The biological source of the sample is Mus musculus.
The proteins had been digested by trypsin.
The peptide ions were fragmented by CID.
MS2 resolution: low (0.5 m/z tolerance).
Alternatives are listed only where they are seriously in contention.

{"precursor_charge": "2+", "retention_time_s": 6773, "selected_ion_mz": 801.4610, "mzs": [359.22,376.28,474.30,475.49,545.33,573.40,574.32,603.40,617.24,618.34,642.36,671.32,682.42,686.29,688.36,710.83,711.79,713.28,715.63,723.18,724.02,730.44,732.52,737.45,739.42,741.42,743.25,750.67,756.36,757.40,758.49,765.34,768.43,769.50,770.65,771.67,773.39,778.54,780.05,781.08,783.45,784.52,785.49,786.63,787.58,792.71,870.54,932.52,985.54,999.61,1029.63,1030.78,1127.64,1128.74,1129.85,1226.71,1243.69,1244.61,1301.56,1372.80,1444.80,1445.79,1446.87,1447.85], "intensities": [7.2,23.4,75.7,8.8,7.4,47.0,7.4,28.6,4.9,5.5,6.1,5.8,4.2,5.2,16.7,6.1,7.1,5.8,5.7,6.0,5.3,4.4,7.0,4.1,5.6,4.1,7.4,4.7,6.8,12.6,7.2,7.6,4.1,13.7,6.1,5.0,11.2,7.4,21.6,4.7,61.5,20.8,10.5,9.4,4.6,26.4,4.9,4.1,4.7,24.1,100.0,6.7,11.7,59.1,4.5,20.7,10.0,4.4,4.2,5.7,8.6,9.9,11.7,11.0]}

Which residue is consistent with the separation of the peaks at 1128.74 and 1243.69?
Between the peaks lies a gap of 114.95, matching aspartate (D), for which the residue mass is 115.03.

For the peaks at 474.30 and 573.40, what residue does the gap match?
Observed 99.10, residue mass 99.07, matched to valine (V).

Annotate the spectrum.
b(1) (359.22), y(1) (376.28), b(2) (474.30), a(3) (545.33), b(3) (573.40), b(3) iso1 (574.32), y(4) (603.40), a(4) (642.36), y(5) (732.52), b(5)-H2O (739.42), b(5) (757.40), b(5) iso1 (758.49), precursor-H2O 2+ (792.71), b(6) (870.54), y(7) (932.52), b(7) (999.61), y(8) (1029.63), y(8) iso1 (1030.78), b(9) (1127.64), y(9) (1128.74), y(9) iso1 (1129.85), b(10) (1226.71), y(10) (1243.69), y(10) iso1 (1244.61)

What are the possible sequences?
[+229.1629]-EDVPSLEGAVK[+229.1629] - firm